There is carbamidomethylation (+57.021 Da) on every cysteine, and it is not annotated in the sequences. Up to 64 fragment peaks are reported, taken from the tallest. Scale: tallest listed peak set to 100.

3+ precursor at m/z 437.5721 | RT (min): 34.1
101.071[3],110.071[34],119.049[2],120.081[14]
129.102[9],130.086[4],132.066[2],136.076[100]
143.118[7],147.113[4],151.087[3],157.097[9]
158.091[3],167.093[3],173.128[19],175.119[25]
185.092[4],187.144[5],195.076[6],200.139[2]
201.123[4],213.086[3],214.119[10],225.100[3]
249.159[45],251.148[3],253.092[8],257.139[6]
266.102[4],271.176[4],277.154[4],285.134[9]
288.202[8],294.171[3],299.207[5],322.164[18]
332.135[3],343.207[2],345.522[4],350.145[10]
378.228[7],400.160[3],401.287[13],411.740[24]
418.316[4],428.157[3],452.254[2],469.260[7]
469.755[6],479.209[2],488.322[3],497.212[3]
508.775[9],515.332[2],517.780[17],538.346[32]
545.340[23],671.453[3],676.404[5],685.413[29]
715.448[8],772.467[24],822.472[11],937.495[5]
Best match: LYPDHFHLLR
Confidence: 99%
Not ruled out: none found
Mods: none
Calculated mass: 1309.6931 Da
Cleavages seen: 8 of 9
Protein match: Serine/threonine-protein phosphatase 5 (PPP5C, P53041)
Residues: 292-301
Organism: Homo sapiens
Neutral mass: 1309.694 Da
Order not fixed by the main ion series: L1-Y2
Fragment ions:
110.071 → H immonium
120.081 → F immonium
136.076 → Y immonium
158.091 → y1-NH3
175.119 → y1
185.092 → int(PD-CO)
213.086 → int(PD)
225.100 → int(DH-CO)
249.159 → a2
251.148 → int(HL)
253.092 → int(DH)
257.139 → int(HF-CO)
271.176 → y2-NH3
277.154 → b2
285.134 → int(HF)
288.202 → y2
343.207 → y5++
345.522 → y8+++
350.145 → int(PDH)
400.160 → int(DHF)
401.287 → y3
411.740 → y6++
497.212 → int(PDHF)
508.775 → y8-H2O++
517.780 → y8++
538.346 → y4
685.413 → y5
822.472 → y6
937.495 → y7

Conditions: The sample originates from Homo sapiens. MS2 fragmentation method: HCD.